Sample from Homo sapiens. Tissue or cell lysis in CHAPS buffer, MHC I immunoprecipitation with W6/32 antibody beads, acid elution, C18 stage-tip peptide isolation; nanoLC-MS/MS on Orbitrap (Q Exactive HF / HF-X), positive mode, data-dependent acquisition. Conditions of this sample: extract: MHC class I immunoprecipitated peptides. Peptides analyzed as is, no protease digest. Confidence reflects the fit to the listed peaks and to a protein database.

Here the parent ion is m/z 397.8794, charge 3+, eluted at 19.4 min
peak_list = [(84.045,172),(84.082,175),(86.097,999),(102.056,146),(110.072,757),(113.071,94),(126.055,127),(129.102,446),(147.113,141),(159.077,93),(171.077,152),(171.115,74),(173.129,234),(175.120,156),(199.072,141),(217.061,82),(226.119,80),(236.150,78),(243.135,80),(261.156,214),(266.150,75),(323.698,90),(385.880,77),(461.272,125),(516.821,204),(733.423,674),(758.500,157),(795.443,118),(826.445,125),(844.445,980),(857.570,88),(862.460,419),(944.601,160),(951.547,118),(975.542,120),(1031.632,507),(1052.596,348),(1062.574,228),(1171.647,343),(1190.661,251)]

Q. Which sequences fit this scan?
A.
- ESIESGKTVNK	almost certain, 99%

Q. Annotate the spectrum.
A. immonium E-H2O = 84.045, immonium K-NH3 = 84.082, immonium L/I = 86.097, a1 = 102.056, y1-H2O = 129.102, y1 = 147.113, b2-H2O = 199.072, int IE = 243.135, y2 = 261.156, y6++ = 323.698, y4 = 461.272, y7 = 733.423, y8-H2O = 844.445, y8 = 862.460, y9 = 975.542, y10 = 1062.574

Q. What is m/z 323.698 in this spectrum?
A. Assignment for m/z 323.698: y6++, i.e. the last 6 residues (GKTVNK), charge 2+.